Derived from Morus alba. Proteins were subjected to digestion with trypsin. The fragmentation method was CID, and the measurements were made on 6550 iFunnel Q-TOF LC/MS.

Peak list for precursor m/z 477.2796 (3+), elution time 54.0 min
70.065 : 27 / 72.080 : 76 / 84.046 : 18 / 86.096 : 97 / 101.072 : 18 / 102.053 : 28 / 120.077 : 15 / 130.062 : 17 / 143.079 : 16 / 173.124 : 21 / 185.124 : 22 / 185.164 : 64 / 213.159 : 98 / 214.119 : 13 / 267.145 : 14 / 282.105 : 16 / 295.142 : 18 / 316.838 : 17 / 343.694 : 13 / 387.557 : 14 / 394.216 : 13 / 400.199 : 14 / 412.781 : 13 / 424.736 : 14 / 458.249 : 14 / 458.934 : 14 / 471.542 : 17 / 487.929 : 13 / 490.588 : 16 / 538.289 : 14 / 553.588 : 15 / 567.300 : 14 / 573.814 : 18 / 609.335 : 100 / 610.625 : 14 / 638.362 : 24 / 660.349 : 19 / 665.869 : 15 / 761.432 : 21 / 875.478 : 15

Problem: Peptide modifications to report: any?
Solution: None to report.

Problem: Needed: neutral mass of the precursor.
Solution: 1428.817 Da, which is the difference m/z − 1.00728 multiplied by 3.

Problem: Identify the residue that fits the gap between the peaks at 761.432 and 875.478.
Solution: The distance between the peaks is 114.046, which fits the residue mass of asparagine (N), 114.043.

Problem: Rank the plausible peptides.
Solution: VIAASLNPVDFKR (confidence 98%)

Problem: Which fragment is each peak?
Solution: 761.432 [y6+] | 875.478 [y7+] | 538.289 [y9++] | 573.814 [y10++] | 609.335 [y11++] | 665.869 [y12++] | 213.159 [b2+] | 185.164 [a2+] | 70.065 [imm. P] | 72.080 [imm. V] | 86.096 [imm. L/I]

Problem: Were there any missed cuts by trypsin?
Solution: 1, on the C-terminal side of K12.

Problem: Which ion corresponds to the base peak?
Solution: m/z 609.335 is due to y11++, that is, the last 11 residues (AASLNPVDFKR), charge 2+.

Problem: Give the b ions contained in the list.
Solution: b2.

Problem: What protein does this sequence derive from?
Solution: Quinone oxidoreductase-like protein (L484_020496, W9S0J5, Morus notabilis), residues 49 to 61.